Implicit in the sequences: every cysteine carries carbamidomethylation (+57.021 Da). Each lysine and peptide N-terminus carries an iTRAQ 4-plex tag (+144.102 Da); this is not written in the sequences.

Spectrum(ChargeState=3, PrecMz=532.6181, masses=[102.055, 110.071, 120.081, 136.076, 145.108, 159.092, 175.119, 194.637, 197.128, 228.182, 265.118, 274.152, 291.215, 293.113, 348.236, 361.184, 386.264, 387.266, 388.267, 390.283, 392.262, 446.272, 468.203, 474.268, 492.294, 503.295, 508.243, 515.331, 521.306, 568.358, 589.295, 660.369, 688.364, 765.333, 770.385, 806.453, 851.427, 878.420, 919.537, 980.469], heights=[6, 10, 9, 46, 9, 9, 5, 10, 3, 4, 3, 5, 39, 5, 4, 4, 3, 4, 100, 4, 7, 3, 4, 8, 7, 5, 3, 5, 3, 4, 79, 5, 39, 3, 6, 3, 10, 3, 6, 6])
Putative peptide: ESLDVYELDPK
Reliability: high
Modified residues: only the fixed ones
Formula: C66[13C]6H114N14[15N]2O24
Precursor mass error: -0.6 ppm
Intensity explained: 78%
Backbone bonds with an ion: 10 of 10
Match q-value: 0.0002
Taxon: Mus musculus
Measured neutral mass: 1594.832 Da
Matched peaks: immonium E (102.055); immonium Y (136.076); intact tag (145.108); y2^2+ (194.637); internal-YE-CO (265.118); b1 (274.152); y1 (291.215); internal-YE (293.113); b2 (361.184); y2 (388.267); a3 (446.272); b3 (474.268); y3 (503.295); b4 (589.295); a5 (660.369); b5 (688.364); b6 (851.427); b7 (980.469)

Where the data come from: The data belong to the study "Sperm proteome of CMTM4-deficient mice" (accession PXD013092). Source species: Mus musculus. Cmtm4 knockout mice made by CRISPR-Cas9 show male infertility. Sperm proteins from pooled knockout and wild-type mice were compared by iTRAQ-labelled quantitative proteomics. The sample: material: sperm; itraq mix: Cmtm4 knockout and wild type. Digestion: trypsin. For these measurements the instrument was Q Exactive.